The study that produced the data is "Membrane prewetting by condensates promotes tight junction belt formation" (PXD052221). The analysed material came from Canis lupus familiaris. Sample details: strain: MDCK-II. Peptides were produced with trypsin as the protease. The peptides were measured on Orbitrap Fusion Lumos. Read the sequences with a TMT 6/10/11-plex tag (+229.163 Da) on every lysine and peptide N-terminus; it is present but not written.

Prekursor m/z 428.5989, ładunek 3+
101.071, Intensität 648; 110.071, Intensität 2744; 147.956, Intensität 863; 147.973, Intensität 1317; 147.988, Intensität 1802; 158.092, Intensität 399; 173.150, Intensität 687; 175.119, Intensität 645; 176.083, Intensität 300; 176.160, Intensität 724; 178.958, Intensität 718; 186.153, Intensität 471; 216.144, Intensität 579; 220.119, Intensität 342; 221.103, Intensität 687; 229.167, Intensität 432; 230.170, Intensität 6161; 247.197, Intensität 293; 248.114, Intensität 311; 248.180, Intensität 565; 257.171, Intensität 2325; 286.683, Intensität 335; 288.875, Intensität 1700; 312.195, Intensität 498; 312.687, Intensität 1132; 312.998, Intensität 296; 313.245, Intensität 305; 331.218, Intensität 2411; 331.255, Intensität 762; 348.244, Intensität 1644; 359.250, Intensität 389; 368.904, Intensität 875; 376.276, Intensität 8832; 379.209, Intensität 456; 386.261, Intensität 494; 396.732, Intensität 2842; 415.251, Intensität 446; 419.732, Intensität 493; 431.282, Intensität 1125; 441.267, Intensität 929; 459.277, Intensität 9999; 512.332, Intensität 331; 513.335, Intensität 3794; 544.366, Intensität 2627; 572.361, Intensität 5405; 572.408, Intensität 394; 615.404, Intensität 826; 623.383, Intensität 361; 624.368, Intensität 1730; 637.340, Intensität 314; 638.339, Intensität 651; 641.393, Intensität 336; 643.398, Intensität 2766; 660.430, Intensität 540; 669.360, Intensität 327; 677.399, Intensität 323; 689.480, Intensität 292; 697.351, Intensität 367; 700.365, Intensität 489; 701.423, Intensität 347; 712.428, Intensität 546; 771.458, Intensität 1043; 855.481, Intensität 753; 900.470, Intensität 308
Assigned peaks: y(1) +K (376.276) | y(2) +H (513.335) | y(2)(2+) (257.171) | y(3) +Q (641.393) | y(4) +A (712.428) | b(1) +T (331.218) | b(2) +Q (459.277) | b(3) +L (572.361) | b(4) +A (643.398) | b(5) +Q (771.458) | y(1)-NH3 (359.250) | y(3)-H2O (623.383) | y(3)-NH3 (624.368) | y(3)-NH3(2+) (312.687) | b(2)-H2O (441.267) | a(2) (431.282) | a(3) (544.366) | a(4) (615.404) | immonium Q (101.071) | immonium H (110.071) | cleaved tag (230.170)
Leading candidate: TQLAQHK (0.99)
Theoretical neutral mass: 1282.7763 Da; Share of listed intensity explained: 67%; Source protein: Dystonin (DST, A0A8C0N4J9); Residues: 6926-6932; Species: Canis lupus; Observed mass: 1282.775 Da